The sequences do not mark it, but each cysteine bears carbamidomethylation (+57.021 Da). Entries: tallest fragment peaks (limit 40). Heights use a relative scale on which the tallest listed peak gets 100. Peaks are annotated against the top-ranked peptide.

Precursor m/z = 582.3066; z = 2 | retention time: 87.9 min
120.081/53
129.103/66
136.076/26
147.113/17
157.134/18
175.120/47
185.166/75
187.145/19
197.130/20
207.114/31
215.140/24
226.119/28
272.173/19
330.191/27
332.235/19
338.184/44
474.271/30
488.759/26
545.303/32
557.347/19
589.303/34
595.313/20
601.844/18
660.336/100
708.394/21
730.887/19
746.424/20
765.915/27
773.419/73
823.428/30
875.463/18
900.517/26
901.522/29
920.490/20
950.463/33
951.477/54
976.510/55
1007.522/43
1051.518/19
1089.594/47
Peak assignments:
- 175.12: y1 +R
- 474.27: y4 +EIG
- 589.30: y5 +D
- 660.34: y6 +A
- 773.42: y7 +L
- 920.49: y8 +F
- 1007.52: y9 +S
- 226.12: b3-H2O
- 129.10: a2
- 120.08: immonium F
Possible sequences: {"GVSFLADEIGR": 0.99}
Modified residues: none; Chemical formula: C51H82N14O17; Calculated mass: 1162.5982 Da; Precursor mass error: +0.4 ppm; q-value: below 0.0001; From protein: 2-oxoglutarate oxidoreductase subunit KorA (korA, O53182); Protein's organism: Mycobacterium tuberculosis
Likely co-fragmented peptide: ASEEEILTEIRDSQK [z=3] - y1 147.11, y6 746.42, y7 875.46, y8 976.51, y9 1089.59

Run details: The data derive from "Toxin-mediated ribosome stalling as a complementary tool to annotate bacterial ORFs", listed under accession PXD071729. The sample was prepared from Mycobacterium tuberculosis H37Rv. Proteolysis was carried out with trypsin. MS/MS acquired on Orbitrap Eclipse.